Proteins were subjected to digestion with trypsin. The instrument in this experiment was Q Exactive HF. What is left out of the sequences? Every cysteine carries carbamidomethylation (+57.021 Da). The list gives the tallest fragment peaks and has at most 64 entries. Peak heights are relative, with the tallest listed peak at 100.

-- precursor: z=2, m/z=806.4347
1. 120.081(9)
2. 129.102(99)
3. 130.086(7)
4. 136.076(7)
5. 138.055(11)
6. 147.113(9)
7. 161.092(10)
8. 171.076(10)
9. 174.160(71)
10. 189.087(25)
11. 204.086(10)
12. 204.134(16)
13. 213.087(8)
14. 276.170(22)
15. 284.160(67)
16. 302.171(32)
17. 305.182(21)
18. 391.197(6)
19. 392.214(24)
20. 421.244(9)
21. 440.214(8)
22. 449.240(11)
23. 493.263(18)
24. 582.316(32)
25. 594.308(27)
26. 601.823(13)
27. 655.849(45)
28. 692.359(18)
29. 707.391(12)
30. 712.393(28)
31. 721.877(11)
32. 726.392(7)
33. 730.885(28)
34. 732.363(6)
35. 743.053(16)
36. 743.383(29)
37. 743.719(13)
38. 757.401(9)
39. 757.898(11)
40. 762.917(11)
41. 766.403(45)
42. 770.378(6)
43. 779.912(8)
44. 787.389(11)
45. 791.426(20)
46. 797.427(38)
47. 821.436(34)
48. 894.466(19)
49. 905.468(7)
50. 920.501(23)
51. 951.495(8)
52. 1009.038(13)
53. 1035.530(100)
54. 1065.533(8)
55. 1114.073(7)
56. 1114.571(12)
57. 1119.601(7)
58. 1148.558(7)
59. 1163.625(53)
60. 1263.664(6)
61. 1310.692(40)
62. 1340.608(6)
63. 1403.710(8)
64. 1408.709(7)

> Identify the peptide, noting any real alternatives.
STLFKDVNLTTSTGK - 99%

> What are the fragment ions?
120.081 is F immonium, 129.102 is y1-H2O+, 130.086 is y1-NH3+, 147.113 is y1+, 161.092 is a2+, 171.076 is b2-H2O+, 189.087 is b2+, 204.134 is y2+, 276.170 is internal FK, 284.160 is b3-H2O+, 302.171 is b3+, 305.182 is y3+, 391.197 is internal FKD, 392.214 is y4+, 421.244 is a4+, 449.240 is b4+, 493.263 is y5+, 582.316 is y11++, 594.308 is y6+, 601.823 is b11-H2O++, 655.849 is y12++, 692.359 is b6+, 707.391 is y7+, 712.393 is y13++, 762.917 is y14++, 791.426 is b7+, 797.427 is precursor-H2O++, 821.436 is y8+, 905.468 is b8+, 920.501 is y9+, 1035.530 is y10+, 1119.601 is b10+, 1163.625 is y11+, 1310.692 is y12+

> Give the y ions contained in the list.
y1, y2, y3, y4, y5, y6, y7, y8, y9, y10, y11, y12, y13 and y14.

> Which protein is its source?
GH25 family lysozyme (RI536_15645, A0AAW8W1L0, Lactiplantibacillus pentosus), residues 318 to 332 (other genes whose proteins hold it: 6).

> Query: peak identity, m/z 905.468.
The peak at m/z 905.468 is assigned to b8+, which represents the first 8 residues (STLFKDVN), charge 1+.